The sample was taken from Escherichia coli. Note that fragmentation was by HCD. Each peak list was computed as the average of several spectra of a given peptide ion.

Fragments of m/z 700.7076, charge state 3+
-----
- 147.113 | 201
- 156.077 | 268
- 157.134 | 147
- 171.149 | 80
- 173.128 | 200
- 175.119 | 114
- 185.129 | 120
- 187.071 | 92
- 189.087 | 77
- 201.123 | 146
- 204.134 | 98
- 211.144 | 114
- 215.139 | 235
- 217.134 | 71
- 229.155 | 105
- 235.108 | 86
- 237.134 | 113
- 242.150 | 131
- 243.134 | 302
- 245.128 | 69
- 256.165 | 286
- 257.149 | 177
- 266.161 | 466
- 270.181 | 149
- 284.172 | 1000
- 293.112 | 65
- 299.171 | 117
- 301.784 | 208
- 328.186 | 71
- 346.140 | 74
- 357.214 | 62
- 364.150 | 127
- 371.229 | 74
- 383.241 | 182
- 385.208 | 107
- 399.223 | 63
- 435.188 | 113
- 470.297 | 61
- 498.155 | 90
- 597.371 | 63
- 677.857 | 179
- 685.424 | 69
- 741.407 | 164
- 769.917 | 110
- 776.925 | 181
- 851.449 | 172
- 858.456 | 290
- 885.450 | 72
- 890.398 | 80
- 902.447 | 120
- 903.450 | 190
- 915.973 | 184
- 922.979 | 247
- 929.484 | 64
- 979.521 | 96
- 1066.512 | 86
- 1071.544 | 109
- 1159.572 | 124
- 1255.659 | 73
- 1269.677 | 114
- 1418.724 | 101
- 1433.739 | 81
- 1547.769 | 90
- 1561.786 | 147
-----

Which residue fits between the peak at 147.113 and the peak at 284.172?
Observed 137.059, residue mass 137.059, matched to histidine (H).

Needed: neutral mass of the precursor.
Neutral mass = 3 × (m/z − 1.00728) = 2099.101 Da.

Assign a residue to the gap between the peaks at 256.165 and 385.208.
The observed gap, 129.043, agrees with the residue mass of glutamate (E), 129.043.

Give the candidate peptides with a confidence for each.
AAIEYAI(+14.02)ANDRDSVTLVHK (0.99)

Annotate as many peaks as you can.
147.113 y_1; 256.165 b_3; 266.161 y_2-H2O; 270.181 AI(+14.02)A internal; 284.172 y_2; 346.140 EYA-H2O internal; 357.214 a_4; 364.150 EYA internal; 383.241 y_3; 385.208 b_4; 597.371 y_5; 677.857 y_12(2+); 741.407 y_13(2+); 776.925 y_14(2+); 858.456 y_15(2+); 922.979 y_16(2+); 979.521 y_17(2+)

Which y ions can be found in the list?
y1, y2, y3, y5, y12, y13, y14, y15, y16 and y17.

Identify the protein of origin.
Isocitrate dehydrogenase [NADP] (icd, P08200), residues 212 to 230.

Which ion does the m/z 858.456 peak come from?
Peak at m/z 858.456, assigned y_15(2+): the last 15 residues (YAIANDRDSVTLVHK), charge 2+.

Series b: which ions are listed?
b3 and b4.